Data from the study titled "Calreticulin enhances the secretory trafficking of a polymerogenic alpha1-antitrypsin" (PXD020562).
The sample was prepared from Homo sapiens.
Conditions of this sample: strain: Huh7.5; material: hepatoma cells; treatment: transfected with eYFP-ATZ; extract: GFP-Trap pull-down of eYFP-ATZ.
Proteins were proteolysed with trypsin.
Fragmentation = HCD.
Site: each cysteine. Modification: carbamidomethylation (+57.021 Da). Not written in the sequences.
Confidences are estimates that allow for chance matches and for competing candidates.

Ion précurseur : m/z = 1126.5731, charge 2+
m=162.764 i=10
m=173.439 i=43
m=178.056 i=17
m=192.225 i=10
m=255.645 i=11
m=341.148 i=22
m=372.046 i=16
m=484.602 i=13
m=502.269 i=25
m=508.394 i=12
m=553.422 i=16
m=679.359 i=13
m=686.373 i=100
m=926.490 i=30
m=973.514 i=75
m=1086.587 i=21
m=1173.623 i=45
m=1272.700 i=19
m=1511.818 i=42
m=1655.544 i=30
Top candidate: LASEPQDPAAVSLPTSSVPETR
ID confidence: 90%
Not ruled out: none
Modified residues: none
Formula: C96H158N26O36
Theoretical neutral mass: 2251.1332 Da
Backbone bonds with an ion: 7 of 21
Precursor neutral mass: 2251.132 Da
Order taken from the database: L1-E4, P5-D7, P8-A10, P14-V18, P19-R22
Identified fragments: 341.148 is PQD internal; 502.269 is y4+; 926.490 is y18++; 973.514 is y9+; 1086.587 is y10+; 1173.623 is y11+; 1272.700 is y12+; 1511.818 is y15+